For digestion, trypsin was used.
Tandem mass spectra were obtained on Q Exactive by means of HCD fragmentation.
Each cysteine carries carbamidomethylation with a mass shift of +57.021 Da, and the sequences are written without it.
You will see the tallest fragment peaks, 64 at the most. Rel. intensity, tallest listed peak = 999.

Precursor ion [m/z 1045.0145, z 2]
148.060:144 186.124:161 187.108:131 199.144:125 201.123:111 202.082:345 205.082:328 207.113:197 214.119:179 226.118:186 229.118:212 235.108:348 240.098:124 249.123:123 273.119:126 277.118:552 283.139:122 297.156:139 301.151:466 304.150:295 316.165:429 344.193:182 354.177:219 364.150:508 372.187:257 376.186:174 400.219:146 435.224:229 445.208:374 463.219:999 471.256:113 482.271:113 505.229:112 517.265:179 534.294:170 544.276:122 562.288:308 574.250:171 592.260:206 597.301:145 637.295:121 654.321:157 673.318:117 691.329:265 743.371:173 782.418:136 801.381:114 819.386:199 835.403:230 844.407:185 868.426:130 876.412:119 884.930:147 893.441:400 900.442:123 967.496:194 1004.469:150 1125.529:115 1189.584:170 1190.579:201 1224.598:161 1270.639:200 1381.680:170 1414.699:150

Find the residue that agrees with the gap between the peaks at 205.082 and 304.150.
Spacing 99.068 -> valine (V), residue mass 99.068.

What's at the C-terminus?
E = glutamate.

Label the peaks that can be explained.
148.06 y1 +E
205.08 y2 +G
304.15 y3 +V
517.27 y5 +NV
900.44 y9
1270.64 y13
187.11 b2 +VS
463.22 b4 +FE
562.29 b5 +V
691.33 b6 +E
819.39 b7 +Q
876.41 b8 +G
1004.47 b9 +Q
1189.58 b11 +KG
1414.70 b13 +PQ
743.37 b14++ +A
893.44 b17++ +SNV
1381.68 y14-NH3
316.17 b3-H2O
445.21 b4-H2O
544.28 b5-H2O
673.32 b6-H2O
801.38 b7-H2O
884.93 b17-NH3++
435.22 a4
534.29 a5
186.12 int(KG)
199.14 int(VV)
201.12 int(EV-CO)
202.08 int(SN)
207.11 int(SF-CO)
214.12 int(NV)
226.12 int(PQ)
229.12 int(EV)
235.11 int(SF)
249.12 int(FE-CO)
273.12 int(ASN)
277.12 int(FE)
283.14 int(GPQ)
297.16 int(PQA)
301.15 int(SNV)
354.18 int(GPQA)
364.15 int(SFE)
372.19 int(ASNV)
376.19 int(FEV)
400.22 int(SNVV)
505.23 int(FEVE)
597.30 int(PQASNV)
1190.58 b11 M+1

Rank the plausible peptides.
* VSFEVEQGQKGPQASNVVGE	99%

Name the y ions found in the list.
y1, y2, y3, y5, y9 and y13.

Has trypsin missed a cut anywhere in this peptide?
Missed cleavages: 1; C-terminal to K10.

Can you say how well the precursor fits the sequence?
Theory gives m/z 1045.0135; the error is then +1.0 ppm.

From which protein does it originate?
Cold shock protein (cspV, B6EP01), residues 50 to 69.